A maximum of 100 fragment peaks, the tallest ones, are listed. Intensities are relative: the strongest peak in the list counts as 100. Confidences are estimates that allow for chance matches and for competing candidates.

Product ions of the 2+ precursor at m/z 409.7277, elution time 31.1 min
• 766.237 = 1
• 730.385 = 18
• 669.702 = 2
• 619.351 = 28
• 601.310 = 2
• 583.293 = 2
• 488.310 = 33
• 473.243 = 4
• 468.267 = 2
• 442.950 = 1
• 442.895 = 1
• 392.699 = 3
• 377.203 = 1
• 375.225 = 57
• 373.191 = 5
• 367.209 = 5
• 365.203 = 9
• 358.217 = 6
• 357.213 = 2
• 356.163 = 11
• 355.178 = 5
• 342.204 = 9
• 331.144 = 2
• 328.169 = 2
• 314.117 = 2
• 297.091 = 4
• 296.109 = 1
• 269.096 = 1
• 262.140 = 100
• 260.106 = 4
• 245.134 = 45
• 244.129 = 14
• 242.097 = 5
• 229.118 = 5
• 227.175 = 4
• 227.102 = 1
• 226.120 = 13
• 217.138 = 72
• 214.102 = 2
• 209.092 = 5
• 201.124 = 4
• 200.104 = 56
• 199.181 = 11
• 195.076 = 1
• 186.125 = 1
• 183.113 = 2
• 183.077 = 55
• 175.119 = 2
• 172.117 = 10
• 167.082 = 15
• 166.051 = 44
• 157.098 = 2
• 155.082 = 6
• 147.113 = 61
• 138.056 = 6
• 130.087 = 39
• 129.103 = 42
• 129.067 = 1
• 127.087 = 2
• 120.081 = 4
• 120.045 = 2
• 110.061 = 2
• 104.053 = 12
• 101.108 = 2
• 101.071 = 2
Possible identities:
- AQMLLDK | 99%
Theoretical neutral mass: 817.4368 Da; Mass error: +5.0 ppm; Explained intensity: 81%; Bonds covered: 5 of 6; Neutral mass: 817.441 Da; Order not fixed by the main ion series: A1-Q2
Identified fragments:
ion	m/z
y1	147.113
y2	262.140
y3	375.225
y4	488.310
y5	619.351
b2	200.104
b3	331.144
y1-18	129.103
y1-17	130.087
y2-18	244.129
y3-18	357.213
y6-17	730.385
y6-18^2	365.203
b2-17	183.077
b3-17	314.117
internal-LL-28	199.181
internal-LD-28	201.124
internal-ML-28	217.138
internal-LL	227.175
internal-LD	229.118
internal-ML	245.134
internal-QM	260.106
internal-LLD	342.204
internal-MLL	358.217
internal-QML	373.191
internal-MLLD	473.243
imm(Q)	101.071
imm(K)	101.108
imm(M)	104.053

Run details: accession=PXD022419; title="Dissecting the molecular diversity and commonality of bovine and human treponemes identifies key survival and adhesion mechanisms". Sample details: organism: Treponema sp. T19; material: cell pellet. Proteins were proteolysed with trypsin. The experiment used Q Exactive as its mass spectrometer.